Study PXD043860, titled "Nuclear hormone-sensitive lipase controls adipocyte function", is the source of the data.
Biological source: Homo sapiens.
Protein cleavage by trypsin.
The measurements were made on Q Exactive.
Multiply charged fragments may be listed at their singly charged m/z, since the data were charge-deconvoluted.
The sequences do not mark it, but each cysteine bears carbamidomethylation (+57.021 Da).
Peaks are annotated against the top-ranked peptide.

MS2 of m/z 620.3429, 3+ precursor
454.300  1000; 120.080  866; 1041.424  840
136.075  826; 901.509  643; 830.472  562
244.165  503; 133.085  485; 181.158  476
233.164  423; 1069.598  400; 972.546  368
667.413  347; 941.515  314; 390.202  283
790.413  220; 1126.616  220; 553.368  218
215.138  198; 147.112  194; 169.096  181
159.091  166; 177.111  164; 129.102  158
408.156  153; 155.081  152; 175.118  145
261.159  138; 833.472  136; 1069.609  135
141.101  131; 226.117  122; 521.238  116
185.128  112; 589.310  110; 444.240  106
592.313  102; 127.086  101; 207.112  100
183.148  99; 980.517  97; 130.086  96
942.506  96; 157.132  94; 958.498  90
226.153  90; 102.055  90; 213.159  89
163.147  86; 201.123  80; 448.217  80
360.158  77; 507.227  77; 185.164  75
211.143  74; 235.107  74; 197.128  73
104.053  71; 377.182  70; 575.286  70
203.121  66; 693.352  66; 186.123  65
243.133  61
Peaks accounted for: 102.055 immonium E | 104.053 immonium M | 120.080 immonium F | 127.086 GP-CO internal | 129.102 y1-H2O | 130.086 y1-NH3 | 136.075 immonium Y | 141.101 PA-CO internal | 147.112 y1 | 155.081 GP internal | 169.096 PA internal | 183.148 PL-CO internal | 185.164 VL-CO internal | 197.128 VP internal | 207.112 AY-CO internal | 211.143 PL internal | 213.159 VL internal | 226.117 GPA internal | 226.153 y2-H2O | 233.164 a2 | 235.107 AY internal | 244.165 y2 | 261.159 b2 | 360.158 EMV internal | 377.182 YNV internal | 390.202 b3 | 408.156 FEM internal | 448.217 AYNV internal | 454.300 y4 | 507.227 FEMV internal | 521.238 b4 | 553.368 y5 | 667.413 y6 | 790.413 b7 | 830.472 y7 | 901.509 y8 | 958.498 b9 | 972.546 y9 | 1069.609 y10 | 1126.616 y11
Peptide candidates:
1. LFEMVLGPAAYNVPLPK [confident, 99%]
Modifications: none; Share of listed intensity explained: 67%; Backbone bonds with an ion: 13 of 16; Species: Homo sapiens; Precursor neutral mass: 1858.007 Da; Residues the ladder does not order: L1-F2, V5-L6, P14-L15